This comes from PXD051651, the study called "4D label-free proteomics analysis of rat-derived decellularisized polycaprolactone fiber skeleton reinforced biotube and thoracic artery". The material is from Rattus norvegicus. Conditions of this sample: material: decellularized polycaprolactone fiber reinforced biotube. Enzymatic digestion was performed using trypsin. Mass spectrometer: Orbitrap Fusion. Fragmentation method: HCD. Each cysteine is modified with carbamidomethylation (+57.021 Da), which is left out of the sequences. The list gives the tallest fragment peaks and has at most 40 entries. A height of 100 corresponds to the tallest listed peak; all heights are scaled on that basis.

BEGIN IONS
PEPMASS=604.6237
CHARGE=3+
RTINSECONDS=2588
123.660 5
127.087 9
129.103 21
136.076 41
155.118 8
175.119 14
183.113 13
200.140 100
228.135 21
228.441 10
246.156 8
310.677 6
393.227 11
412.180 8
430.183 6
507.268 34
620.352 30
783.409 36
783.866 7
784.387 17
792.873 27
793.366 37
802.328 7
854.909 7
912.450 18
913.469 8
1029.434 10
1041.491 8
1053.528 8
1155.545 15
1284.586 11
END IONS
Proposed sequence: NIGDKENEEYLNFAR
Estimated probability: 0.99
Mods: none
Formula: C78H118N22O28
Mass error: +0.4 ppm
From protein: NADPH oxidase 2 (Cybb, A0A9K3Y6N7)
Residues: 143-157
Termini: one end was not made by the enzyme
Residues the ladder does not order: N1-I2, G3-K5
Fragment assignments:
* 175.12 = y1 +R
* 246.16 = y2 +A
* 393.23 = y3 +F
* 507.27 = y4 +N
* 620.35 = y5 +L
* 310.68 = y5^2
* 783.41 = y6 +Y
* 912.45 = y7 +E
* 1041.49 = y8 +E
* 1155.55 = y9 +N
* 1284.59 = y10 +E
* 792.87 = y13^2 +GDK
* 228.14 = b2 +NI
* 1029.43 = b9
* 783.87 = b13^2
* 200.14 = a2
* 136.08 = imm Y